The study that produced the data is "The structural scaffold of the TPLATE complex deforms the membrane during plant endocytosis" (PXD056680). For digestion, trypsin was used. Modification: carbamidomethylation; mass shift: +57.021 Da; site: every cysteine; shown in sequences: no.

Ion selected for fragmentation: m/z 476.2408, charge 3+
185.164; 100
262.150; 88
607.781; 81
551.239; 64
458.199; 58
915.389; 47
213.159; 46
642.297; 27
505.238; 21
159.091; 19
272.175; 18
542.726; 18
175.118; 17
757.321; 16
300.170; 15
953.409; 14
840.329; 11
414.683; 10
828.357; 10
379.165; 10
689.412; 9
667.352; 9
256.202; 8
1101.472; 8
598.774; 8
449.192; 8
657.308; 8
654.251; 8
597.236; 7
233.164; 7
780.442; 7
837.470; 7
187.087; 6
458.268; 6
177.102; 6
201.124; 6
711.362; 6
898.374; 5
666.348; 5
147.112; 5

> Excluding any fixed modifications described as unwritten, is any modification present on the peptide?
No.

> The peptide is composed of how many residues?
Residue count: 13.

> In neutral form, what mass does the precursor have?
Result 1425.701 Da; calc: (m/z − 1.00728) × 3.

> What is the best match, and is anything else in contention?
1. LVLWSADHGADSR [99%]

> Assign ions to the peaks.
mz,ion
185.164,a2+
262.150,y2+
607.781,y11++
551.239,y10++
458.199,y9++
915.389,y9+
213.159,b2+
642.297,y6+
505.238,y5+
159.091,immonium W
272.175,internal LW-CO
542.726,y10-NH3++
175.118,y1+
757.321,y7+
300.170,internal LW
414.683,y8++
828.357,y8+
379.165,y7++
1101.472,y10+
598.774,y11-H2O++
449.192,y9-H2O++
657.308,y12++
898.374,y9-NH3+

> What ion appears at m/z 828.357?
The ion at m/z 828.357 is y8+, corresponding to the last 8 residues (ADHGADSR), charge 1+.

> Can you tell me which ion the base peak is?
The signal at m/z 185.164 corresponds to a2+, namely the first 2 residues (LV), charge 1+, minus CO.